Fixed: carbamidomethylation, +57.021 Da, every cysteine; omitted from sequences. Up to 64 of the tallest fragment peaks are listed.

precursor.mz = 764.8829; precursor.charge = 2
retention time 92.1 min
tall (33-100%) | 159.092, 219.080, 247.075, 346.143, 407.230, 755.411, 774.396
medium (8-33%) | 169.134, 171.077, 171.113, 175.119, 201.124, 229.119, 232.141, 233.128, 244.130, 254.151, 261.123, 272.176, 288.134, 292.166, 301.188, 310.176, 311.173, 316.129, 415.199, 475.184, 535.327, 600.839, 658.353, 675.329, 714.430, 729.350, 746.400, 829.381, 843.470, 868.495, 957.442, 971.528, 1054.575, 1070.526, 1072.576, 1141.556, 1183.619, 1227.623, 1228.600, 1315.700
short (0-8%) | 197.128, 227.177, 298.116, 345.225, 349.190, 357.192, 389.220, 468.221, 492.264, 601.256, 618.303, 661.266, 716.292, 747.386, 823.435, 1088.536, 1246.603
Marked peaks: 310.176 -> y2, 407.230 -> y3, 535.327 -> y4, 755.411 -> y6, 868.495 -> y7, 1054.575 -> y8, 1183.619 -> y9, 247.075 -> b2, 346.143 -> b3, 475.184 -> b4, 661.266 -> b5, 292.166 -> y2-H2O, 389.220 -> y3-H2O, 219.080 -> a2, 171.113 -> int. LG, 201.124 -> int. VE-CO, 229.119 -> int. VE, 233.128 -> int. PY-CO, 261.123 -> int. PY, 288.134 -> int. EW-CO, 316.129 -> int. EW, 349.190 -> int. GYK, 357.192 -> int. WLG, 415.199 -> int. VEW, 159.092 -> imm(W)
Peptide call: DMVEWLGYKPYK
Est. probability: 0.99
Modified residues: none
Molecular formula: C73H105N15O19S
Calculated monoisotopic mass: 1527.7432 Da
Mass error: +5.3 ppm
Matched intensity: 59%
Backbone bonds with an ion: 8 of 11
Organism: Bombyx mori
Precursor neutral mass: 1527.751 Da

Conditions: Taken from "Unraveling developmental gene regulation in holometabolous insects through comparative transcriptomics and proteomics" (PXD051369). Sample species: Bombyx mori. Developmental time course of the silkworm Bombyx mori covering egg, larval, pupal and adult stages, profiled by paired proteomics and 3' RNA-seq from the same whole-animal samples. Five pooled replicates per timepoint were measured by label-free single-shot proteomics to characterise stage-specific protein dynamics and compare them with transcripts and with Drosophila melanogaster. Recorded for this sample: material: whole animal; time: egg, freshly laid (white); stage: egg. Digestion: trypsin. MS2 spectra: HCD, acquired on Orbitrap Exploris 480.